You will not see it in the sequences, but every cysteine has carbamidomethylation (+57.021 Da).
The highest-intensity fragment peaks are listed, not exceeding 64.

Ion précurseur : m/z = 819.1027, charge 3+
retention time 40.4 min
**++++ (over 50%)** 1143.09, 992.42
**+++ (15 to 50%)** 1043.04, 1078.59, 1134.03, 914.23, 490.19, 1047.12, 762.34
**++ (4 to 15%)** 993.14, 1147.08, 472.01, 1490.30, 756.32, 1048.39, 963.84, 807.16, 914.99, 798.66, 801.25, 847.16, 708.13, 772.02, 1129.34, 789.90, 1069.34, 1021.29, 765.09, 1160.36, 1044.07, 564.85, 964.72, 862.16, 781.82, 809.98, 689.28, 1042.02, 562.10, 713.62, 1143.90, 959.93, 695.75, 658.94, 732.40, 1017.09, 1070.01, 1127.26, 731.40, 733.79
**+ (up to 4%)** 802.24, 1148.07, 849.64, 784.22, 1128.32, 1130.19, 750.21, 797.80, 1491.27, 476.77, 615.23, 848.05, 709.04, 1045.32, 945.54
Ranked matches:
#1 AVEATGVDAILSVTPYYNKTSQK, 0.99
Modifications: none | Cleavages seen: 8 of 22 | Protein: 4-hydroxy-tetrahydrodipicolinate synthase (dapA, A0A2T5IHH5) | Species: Trichococcus patagoniensis | Residues the ladder does not order: A1-V2, D8-I10, S12-K23
Peak identities: 472.01 is b5 | 708.13 is y12 2+ | 765.09 is y13 2+ | 914.23 is y16 2+ | 963.84 is y17 2+ | 992.42 is y18 2+ | 1043.04 is y19 2+ | 1078.59 is y20 2+ | 1134.03 is y21-H2O 2+ | 1143.09 is y21 2+

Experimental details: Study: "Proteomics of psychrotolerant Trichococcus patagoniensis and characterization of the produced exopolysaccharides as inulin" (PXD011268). Species of origin: Trichococcus patagoniensis. Sample conditions: strain: DSM 18806T; material: cells; treatment: growth at 0 °C; extract: French press lysate, in-gel tryptic digest; fraction: gel slice c. Protein digestion was performed with trypsin. Run on LTQ Orbitrap, fragmented with CID. Low-resolution MS/MS; allow 0.5 m/z on fragment masses.